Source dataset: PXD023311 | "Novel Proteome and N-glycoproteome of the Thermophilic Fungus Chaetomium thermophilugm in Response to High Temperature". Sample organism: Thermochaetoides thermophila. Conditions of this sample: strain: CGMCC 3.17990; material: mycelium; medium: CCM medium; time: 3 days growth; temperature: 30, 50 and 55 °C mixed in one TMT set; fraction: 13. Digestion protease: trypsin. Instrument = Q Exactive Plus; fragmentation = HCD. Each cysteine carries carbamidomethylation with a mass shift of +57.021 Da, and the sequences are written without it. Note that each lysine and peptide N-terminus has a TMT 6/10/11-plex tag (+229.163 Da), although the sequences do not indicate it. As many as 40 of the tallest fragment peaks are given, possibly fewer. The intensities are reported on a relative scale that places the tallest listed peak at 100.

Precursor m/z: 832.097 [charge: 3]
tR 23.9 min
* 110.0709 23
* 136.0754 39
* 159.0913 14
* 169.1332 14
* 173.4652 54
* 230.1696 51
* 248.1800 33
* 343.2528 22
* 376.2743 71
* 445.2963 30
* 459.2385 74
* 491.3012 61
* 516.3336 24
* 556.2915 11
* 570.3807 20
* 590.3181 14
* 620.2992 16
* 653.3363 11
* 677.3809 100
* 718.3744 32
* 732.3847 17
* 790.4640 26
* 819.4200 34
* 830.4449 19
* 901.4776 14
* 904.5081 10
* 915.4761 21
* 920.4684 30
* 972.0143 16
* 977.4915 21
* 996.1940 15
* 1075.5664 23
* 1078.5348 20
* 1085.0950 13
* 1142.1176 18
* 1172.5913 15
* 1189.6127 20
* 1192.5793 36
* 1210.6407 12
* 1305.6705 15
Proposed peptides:
1. ISCQTTGTNINGNNLWDK | very strong
Modifications: only the fixed ones
Molecular formula: C100[13C]8H174N28[15N]2O35S
Monoisotopic mass: 2493.2688 Da
Bonds covered: 15 of 17
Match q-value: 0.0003
Protein match: SH3b domain-containing protein (CTHT_0004310, G0RZV2)
Residues: 50-67
Species: Chaetomium thermophilum
Order not shown by the fragments: S2-C3, G12-N13
Peak assignments: {"imm W": 159.0913, "intact tag": 230.1696, "b1": 343.2528, "y1": 376.2743, "y2": 491.3012, "b3": 590.3181, "y3": 677.3809, "b4": 718.3744, "y4": 790.4640, "b5": 819.4200, "y5": 904.5081, "b6": 920.4684, "b7": 977.4915, "y7": 1075.5664, "b8": 1078.5348, "y8-NH3": 1172.5913, "y8": 1189.6127, "b9": 1192.5793, "b10": 1305.6705}